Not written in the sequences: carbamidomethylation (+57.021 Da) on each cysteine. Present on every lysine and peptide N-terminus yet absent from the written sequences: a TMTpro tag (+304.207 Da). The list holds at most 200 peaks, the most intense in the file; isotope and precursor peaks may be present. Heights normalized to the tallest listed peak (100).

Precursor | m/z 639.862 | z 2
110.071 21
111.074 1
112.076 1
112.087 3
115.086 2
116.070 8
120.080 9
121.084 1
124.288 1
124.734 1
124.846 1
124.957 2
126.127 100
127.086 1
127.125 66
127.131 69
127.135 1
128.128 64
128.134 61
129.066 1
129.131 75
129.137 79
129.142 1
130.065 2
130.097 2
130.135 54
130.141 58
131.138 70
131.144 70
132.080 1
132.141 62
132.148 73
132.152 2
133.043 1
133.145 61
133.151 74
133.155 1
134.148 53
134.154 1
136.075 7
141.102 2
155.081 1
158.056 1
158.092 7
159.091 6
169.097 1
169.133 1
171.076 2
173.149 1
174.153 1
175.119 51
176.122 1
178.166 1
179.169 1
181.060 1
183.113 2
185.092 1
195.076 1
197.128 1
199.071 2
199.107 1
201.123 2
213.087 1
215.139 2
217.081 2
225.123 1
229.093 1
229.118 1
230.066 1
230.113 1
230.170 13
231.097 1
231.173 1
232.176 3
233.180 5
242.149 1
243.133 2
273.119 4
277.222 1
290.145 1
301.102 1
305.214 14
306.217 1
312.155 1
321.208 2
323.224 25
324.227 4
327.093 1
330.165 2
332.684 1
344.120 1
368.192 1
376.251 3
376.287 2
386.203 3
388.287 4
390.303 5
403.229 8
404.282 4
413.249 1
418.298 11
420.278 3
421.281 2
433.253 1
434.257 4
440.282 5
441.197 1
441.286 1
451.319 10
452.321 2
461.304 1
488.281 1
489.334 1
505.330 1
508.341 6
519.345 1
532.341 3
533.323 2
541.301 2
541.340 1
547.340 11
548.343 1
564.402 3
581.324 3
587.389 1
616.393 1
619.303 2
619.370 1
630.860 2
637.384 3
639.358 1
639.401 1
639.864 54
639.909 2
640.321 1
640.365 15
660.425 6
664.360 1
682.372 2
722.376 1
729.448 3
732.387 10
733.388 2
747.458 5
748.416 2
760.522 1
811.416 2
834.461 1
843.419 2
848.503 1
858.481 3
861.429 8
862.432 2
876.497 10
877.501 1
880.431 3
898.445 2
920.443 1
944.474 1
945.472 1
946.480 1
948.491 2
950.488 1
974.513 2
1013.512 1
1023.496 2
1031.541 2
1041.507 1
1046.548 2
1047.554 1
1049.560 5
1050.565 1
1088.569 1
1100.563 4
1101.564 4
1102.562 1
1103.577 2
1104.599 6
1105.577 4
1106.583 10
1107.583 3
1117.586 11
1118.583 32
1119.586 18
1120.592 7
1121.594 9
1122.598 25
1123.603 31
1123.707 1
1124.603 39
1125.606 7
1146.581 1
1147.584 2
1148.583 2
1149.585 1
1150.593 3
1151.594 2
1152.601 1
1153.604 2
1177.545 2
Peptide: IEISELN(deam)R (firm)
Modified residues: deamidation on N7 | Molecular formula: C49[13C]7H96N12[15N]2O19 | Intensity explained: 73% | Backbone bonds with an ion: 7 of 7 | Order not shown by the fragments: none
Ions assigned: 126.13 [reporter] | 129.14 [reporter] | 129.13 [reporter] | 133.15 [reporter] | 132.15 [reporter] | 131.14 [reporter] | 131.14 [reporter] | 127.13 [reporter] | 127.13 [reporter] | 128.13 [reporter] | 132.14 [reporter] | 133.15 [reporter] | 128.13 [reporter] | 130.14 [reporter] | 639.86 [precursor++] | 130.14 [reporter] | 134.15 [reporter] | 175.12 [y1+] | 640.37 [precursor++ 13C] | 305.21 [cleaved tag] | 547.34 [b2+] | 418.30 [b1+] | 732.39 [y6+] | 876.50 [b5+] | 403.23 [y3+] | 861.43 [y7+] | 158.09 [y1-NH3+] | 1104.60 [b7+] | 660.43 [b3+] | 747.46 [b4+] | 390.30 [a1+] | 273.12 [y2-NH3+] | 112.09 [Imm-R-NH3] | 729.45 [b4-H2O+] | 858.48 [b5-H2O+] | 386.20 [y3-NH3+] | 619.30 [y5+] | 630.86 [precursor-H2O++] | 330.17 [internal EIS] | 862.43 [y7+ 13C] | 733.39 [y6+ 13C] | 843.42 [y7-H2O+] | 132.15 [reporter] | 290.15 [y2+] | 306.22 [cleaved tag 13C] | 176.12 [y1+ 13C] | 848.50 [a5+] | 127.14 [reporter] | 877.50 [b5+ 13C] | 129.14 [reporter] | 312.16 [internal EIS-H2O] | 548.34 [b2+ 13C] | 133.16 [reporter] | 519.35 [a2+] | 134.15 [reporter]

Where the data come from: The origin of the sample is Homo sapiens. Digestion was done with trypsin. The mass spectrometer used was Orbitrap Exploris 480, with HCD as the fragmentation method.